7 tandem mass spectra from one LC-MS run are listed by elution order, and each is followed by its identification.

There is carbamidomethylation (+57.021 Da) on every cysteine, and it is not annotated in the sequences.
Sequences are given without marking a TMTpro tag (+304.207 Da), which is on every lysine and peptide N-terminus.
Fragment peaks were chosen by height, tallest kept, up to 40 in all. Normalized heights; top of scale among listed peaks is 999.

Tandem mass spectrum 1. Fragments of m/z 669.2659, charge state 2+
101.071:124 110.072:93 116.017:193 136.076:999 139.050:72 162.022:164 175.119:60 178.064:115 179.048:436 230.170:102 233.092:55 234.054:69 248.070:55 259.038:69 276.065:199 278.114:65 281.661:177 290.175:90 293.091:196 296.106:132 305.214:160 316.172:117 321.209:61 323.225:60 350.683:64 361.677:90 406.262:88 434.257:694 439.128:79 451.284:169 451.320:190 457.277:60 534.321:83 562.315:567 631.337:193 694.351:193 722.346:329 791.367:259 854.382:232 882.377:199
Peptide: EQCCYNC
Estimated probability: 99%
Error: +0.1 ppm | Protein match: CCHC-type zinc finger nucleic acid binding protein (CNBP, P62633) | Organism: Homo sapiens | Specificity: one end was not made by the enzyme
Ion assignments:
101.071 → immonium Q
136.076 → immonium Y
179.048 → y1
276.065 → y2-NH3
278.114 → internal YN
293.091 → y2
305.214 → tag ion
406.262 → a1
434.257 → b1
439.128 → y3-NH3
534.321 → a2
562.315 → b2
694.351 → a3
722.346 → b3
854.382 → a4
882.377 → b4

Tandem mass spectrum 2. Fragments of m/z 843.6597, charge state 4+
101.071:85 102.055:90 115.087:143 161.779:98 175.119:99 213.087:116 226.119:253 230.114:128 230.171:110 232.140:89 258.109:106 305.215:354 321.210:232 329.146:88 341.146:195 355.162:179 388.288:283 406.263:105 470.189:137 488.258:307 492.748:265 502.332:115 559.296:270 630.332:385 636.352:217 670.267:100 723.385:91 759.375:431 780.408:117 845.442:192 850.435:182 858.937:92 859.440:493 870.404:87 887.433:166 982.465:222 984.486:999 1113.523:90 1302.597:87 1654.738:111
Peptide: TTESGSDSESKPDQEAEPQEAAGAQGR via the M+1 peak
Estimated probability: 98%
Protein match: Band 4.1-like protein 3 (EPB41L3, Q9Y2J2) | Organism: Homo sapiens
Ion assignments:
101.071 → immonium Q
102.055 → immonium E
175.119 → y1
213.087 → internal PD
226.119 → internal PQ
230.114 → internal QE-CO
232.140 → y2
258.109 → internal QE
305.215 → tag ion
329.146 → internal QEA
341.146 → internal PDQ
355.162 → internal EPQ
406.263 → b1
470.189 → internal PDQE
488.258 → y5
492.748 → y10²⁺
559.296 → y6
630.332 → y7
636.352 → b3
670.267 → internal PDQEAE
723.385 → b4
759.375 → y8
780.408 → b5
850.435 → b11-H2O²⁺
859.440 → b11²⁺
870.404 → y9-NH3
887.433 → y9
982.465 → b7
984.486 → y10
1113.523 → y11

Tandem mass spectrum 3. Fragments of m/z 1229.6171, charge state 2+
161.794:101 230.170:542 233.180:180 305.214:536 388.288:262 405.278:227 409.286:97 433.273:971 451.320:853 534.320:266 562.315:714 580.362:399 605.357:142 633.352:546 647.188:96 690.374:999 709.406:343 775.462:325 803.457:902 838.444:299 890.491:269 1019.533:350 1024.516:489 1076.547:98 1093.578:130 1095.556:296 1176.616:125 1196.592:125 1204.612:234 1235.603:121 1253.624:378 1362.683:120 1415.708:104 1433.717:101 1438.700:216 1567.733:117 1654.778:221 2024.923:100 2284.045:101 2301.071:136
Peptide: QEAGISEGQGTAGEEEEK via the M+1 peak
Estimated probability: 99%
Protein match: Density-regulated protein (DENR, O43583) | Organism: Homo sapiens
Ion assignments:
305.214 → tag ion
405.278 → a1
433.273 → b1
451.320 → y1
534.320 → a2
562.315 → b2
580.362 → y2
605.357 → a3
633.352 → b3
690.374 → b4
709.406 → y3
775.462 → a5
803.457 → b5
838.444 → y4
890.491 → b6
1019.533 → b7
1024.516 → y6
1076.547 → b8
1095.556 → y7
1176.616 → a9
1196.592 → y8
1204.612 → b9
1235.603 → y9-H2O
1253.624 → y9
1362.683 → b11
1415.708 → b12-H2O
1433.717 → b12
1438.700 → y11
1567.733 → y12
1654.778 → y13

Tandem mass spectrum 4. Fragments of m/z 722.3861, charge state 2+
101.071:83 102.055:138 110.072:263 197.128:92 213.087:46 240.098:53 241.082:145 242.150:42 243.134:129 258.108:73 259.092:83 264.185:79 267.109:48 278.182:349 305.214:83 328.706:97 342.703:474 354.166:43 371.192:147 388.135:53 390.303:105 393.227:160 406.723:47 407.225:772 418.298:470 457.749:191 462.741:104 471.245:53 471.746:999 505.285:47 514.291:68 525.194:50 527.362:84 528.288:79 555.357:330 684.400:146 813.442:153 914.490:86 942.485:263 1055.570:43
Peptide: LHEEEIQEL
Estimated probability: 98%
Error: -0.1 ppm | Protein match: Vimentin (VIM, P08670) | Organism: Homo sapiens | Specificity: one end was not made by the enzyme
Ion assignments:
101.071 → immonium Q
102.055 → immonium E
110.072 → immonium H
240.098 → internal QE-H2O
241.082 → internal EE-H2O
242.150 → internal IQ
243.134 → y2-H2O
258.108 → internal QE
259.092 → internal EE
267.109 → internal HE
305.214 → tag ion
371.192 → y3-H2O
388.135 → internal EEE
390.303 → a1
407.225 → b4²⁺
418.298 → b1
462.741 → b5-H2O²⁺
471.746 → b5²⁺
525.194 → internal HEEE
527.362 → a2
528.288 → b6²⁺
555.357 → b2
684.400 → b3
813.442 → b4
914.490 → a5
942.485 → b5
1055.570 → b6

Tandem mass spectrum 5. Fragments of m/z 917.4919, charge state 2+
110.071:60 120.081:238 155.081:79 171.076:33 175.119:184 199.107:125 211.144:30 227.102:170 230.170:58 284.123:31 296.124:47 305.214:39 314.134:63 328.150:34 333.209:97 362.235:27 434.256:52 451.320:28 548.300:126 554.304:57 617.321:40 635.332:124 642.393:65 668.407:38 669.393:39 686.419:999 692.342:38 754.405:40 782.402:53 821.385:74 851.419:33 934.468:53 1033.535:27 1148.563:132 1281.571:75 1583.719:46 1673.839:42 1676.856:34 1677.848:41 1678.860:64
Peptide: EEEELVDPLTTVR
Estimated probability: 99%
Error: +0.0 ppm | Specificity: one end was not made by the enzyme
Ion assignments:
175.119 → y1
211.144 → internal PL
305.214 → tag ion
434.256 → b1
668.407 → y6-H2O
669.393 → y6-NH3
686.419 → y6
692.342 → b3
821.385 → b4
934.468 → b5
1033.535 → b6
1148.563 → b7

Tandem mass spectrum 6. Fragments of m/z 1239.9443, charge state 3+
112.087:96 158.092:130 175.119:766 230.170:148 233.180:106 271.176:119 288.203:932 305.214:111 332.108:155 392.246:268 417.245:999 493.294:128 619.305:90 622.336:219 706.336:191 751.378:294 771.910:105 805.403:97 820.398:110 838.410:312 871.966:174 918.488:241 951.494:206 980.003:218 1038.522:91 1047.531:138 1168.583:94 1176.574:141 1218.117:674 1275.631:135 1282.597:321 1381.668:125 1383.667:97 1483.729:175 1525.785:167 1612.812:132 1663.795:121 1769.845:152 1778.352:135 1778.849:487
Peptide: STEESLSEDVFTESELSPIREELVSSDELR via the M+1 peak
Estimated probability: 99%
Protein match: Oxidation resistance protein 1 (OXR1, Q8N573) | Organism: Homo sapiens
Ion assignments:
112.087 → immonium R-NH3
158.092 → y1-NH3
175.119 → y1
271.176 → y2-NH3
288.203 → y2
305.214 → tag ion
332.108 → internal SED
392.246 → b1
417.245 → y3
493.294 → b2
619.305 → y5
622.336 → b3
706.336 → y6
751.378 → b4
771.910 → y13²⁺
805.403 → y7
820.398 → b5-H2O
838.410 → b5
871.966 → y15²⁺
918.488 → y8
951.494 → b6
980.003 → y17²⁺
1038.522 → b7
1047.531 → y9
1168.583 → y20²⁺
1176.574 → y10
1218.117 → y21²⁺
1275.631 → y22²⁺
1282.597 → b9
1381.668 → b10
1383.667 → y24²⁺
1483.729 → y26²⁺
1525.785 → y13-NH3
1612.812 → y14-NH3

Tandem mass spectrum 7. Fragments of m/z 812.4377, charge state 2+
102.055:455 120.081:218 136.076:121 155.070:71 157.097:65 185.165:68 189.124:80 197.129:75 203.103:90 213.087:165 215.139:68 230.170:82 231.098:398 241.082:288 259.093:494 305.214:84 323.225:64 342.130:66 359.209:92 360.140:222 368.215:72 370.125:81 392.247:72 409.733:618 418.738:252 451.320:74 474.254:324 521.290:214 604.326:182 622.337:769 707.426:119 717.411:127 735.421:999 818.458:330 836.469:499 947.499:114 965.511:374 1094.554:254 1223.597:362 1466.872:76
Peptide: SETITEEELVGL
Estimated probability: 99%
Error: +2.0 ppm | Protein match: Carbonyl reductase [NADPH] 1 (CBR1, P16152) | Organism: Homo sapiens | Specificity: one end was not made by the enzyme
Ion assignments:
102.055 → immonium E
157.097 → internal VG
189.124 → y2
197.129 → internal TI-H2O
203.103 → internal ET-CO
213.087 → internal ET-H2O
215.139 → internal TI
231.098 → internal ET
241.082 → internal EE-H2O
259.093 → internal EE
305.214 → tag ion
342.130 → internal TEE-H2O
360.140 → internal TEE
392.247 → b1
521.290 → b2
604.326 → b3-H2O
622.337 → b3
707.426 → a4
717.411 → b4-H2O
735.421 → b4
818.458 → b5-H2O
836.469 → b5
947.499 → b6-H2O
965.511 → b6
1094.554 → b7
1223.597 → b8

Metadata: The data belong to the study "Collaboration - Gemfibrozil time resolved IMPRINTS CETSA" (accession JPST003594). The specimen is from Homo sapiens. Enzyme used for proteolysis: trypsin. Fragmentation by HCD; spectra measured on Q Exactive.